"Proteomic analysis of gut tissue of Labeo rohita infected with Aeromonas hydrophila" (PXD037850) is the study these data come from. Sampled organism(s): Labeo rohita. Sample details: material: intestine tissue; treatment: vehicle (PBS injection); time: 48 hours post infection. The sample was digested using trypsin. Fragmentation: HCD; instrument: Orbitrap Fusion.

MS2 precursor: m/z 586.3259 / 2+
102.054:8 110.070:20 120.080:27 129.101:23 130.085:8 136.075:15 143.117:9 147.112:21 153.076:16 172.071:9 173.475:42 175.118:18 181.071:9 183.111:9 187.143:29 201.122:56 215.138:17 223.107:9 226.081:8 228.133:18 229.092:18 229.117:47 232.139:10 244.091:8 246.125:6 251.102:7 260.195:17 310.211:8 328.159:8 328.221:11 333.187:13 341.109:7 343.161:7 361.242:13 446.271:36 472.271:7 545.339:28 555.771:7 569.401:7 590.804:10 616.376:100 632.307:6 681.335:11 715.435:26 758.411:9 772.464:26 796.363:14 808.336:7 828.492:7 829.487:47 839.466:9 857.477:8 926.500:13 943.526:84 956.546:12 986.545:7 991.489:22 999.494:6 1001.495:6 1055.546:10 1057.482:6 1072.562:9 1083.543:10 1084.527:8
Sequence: VENGGVAVLTGR [99%]
Modifications: none
Mass error: +1.3 ppm
Cleavages seen: 11 of 11
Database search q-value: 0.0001
Precursor neutral mass: 1170.637 Da
Ion assignments: {"immonium E": 102.054, "internal NG": 172.071, "y1": 175.118, "internal LT-CO": 187.143, "a2": 201.122, "internal LT": 215.138, "internal EN-H2O": 226.081, "internal GVA": 228.133, "internal NGG": 229.092, "b2": 229.117, "y2": 232.139, "internal EN": 244.091, "internal NGGV": 328.159, "y3": 333.187, "b3": 343.161, "y4": 446.271, "y10^2": 472.271, "y5": 545.339, "y6": 616.376, "y7": 715.435, "y8": 772.464, "y9": 829.487, "b9": 839.466, "y10-NH3": 926.500, "y10": 943.526, "y11-NH3": 1055.546, "y11": 1072.562}